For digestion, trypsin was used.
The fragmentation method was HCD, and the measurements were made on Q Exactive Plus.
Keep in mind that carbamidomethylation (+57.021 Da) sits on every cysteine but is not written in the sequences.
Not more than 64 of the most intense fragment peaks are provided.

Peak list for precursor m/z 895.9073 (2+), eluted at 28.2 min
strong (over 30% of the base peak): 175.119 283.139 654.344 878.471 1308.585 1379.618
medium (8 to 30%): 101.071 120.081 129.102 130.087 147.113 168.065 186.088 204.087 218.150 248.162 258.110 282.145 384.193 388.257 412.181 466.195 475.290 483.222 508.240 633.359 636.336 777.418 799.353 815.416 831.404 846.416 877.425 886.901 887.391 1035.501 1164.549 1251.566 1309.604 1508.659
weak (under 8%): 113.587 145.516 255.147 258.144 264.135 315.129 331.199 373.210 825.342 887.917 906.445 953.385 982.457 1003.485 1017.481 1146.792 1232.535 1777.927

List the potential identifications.
- PGQEAGSEEEGSSASGLAK, 99%

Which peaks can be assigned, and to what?
y1 +K at 147.113; y2 +A at 218.150; y4 +GL at 388.257; y5 +S at 475.290; y7 +SA at 633.359; y9 +GS at 777.418; y10 +E at 906.445; y11 +E at 1035.501; y12 +E at 1164.549; y13 +S at 1251.566; y14 +G at 1308.585; y15 +A at 1379.618; y16 +E at 1508.659; b3 +PGQ at 283.139; b4 +E at 412.181; b5 +A at 483.222; y1-H2O at 129.102; y1-NH3 at 130.087; y11-H2O at 1017.481; b5-NH3 at 466.195; a3 at 255.147; parent-H2O^2 at 886.901; parent-NH3^2 at 887.391; internal GQ at 186.088; internal QE at 258.110; internal SGL at 258.144; internal GQE at 315.129; Q immonium at 101.071

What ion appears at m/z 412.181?
m/z 412.181 = b4; the first 4 residues (PGQE), charge 1+.

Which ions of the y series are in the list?
y1, y2, y4, y5, y7, y9, y10, y11, y12, y13, y14, y15 and y16.

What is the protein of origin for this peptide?
Clustered mitochondria protein homolog (CLUH, O75153), residues 658 to 676.

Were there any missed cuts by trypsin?
Missed sites: 0.